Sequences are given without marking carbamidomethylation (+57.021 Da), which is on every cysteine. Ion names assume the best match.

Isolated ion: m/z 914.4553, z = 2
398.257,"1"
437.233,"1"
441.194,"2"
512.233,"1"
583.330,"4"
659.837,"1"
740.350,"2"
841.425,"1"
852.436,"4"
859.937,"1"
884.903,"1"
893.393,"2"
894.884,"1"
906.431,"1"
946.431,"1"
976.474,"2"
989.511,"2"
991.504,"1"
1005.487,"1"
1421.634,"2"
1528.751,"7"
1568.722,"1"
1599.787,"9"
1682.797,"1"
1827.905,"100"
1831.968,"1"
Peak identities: 583.330 -> y4, 852.436 -> y7, 989.511 -> y8, 1528.751 -> y13, 1599.787 -> y14, 512.233 -> b5, 740.350 -> b7, 976.474 -> b9, 1568.722 -> b14, 1827.905 -> prec, 437.233 -> int WHL, 441.194 -> int PDVE
Sequences that fit:
1) VEAPDVEVHGPDWHLK, confident
Mods: none | Molecular formula: C83H122N22O25 | Calculated mass: 1826.8951 Da | Share of listed intensity explained: 88% | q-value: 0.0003 | Protein match: AHNAK nucleoprotein (Ahnak, E9Q616) | Location: 1613-1628 | Protein's organism: Mus musculus

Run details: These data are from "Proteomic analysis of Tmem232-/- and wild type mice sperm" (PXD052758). The sample is from Mus musculus. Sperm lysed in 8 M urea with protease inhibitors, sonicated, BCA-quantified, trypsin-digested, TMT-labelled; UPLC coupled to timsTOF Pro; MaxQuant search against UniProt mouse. Digestion enzyme: trypsin. Instrument = timsTOF Pro. Peaks come from MaxQuant's processed lists, in which most multiply charged fragments are given as 1+.